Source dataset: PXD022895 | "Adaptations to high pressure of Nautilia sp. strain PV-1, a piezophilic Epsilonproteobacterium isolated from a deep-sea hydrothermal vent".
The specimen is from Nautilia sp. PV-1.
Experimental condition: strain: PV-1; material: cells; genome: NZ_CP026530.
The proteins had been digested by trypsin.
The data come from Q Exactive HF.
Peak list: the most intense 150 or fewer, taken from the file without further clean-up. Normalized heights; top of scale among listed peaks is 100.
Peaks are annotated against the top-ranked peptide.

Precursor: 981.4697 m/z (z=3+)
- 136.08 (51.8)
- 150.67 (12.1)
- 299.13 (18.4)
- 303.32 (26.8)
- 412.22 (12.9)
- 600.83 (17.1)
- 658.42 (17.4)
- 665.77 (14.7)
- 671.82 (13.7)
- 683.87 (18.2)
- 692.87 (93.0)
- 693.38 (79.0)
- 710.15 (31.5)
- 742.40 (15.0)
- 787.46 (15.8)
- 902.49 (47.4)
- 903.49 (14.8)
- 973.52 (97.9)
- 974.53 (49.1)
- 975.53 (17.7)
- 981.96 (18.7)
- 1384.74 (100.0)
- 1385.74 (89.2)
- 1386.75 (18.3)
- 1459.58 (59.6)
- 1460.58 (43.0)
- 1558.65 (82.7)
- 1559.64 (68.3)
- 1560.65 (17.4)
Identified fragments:
136.08: immonium Y
299.13: int PSN
412.22: int PSNI
600.83: y10 2+
658.42: y5
665.77: b11 2+
683.87: y12-H2O 2+
692.87: y12 2+
693.38: y12 2+ 13C
742.40: y13 2+
787.46: y6
902.49: y7
903.49: y7 13C
973.52: y8
974.53: y8 13C
975.53: y8 13C2
1384.74: y12
1385.74: y12 13C
1386.75: y12 13C2
1459.58: b12
1460.58: b12 13C
1558.65: b13
1559.64: b13 13C
1560.65: b13 13C2
Candidate sequences: {"GTYSMVFDHYEEVPSNIADEIIKER": 0.90}
Calculated mass: 2941.3804 Da | Explained intensity: 91% | Protein match: Elongation factor G (fusA, B9L7K0) | Neutral mass: 2941.387 Da | Order not shown by the fragments: G1-E11, P14-S15, N16-I17, I21-R25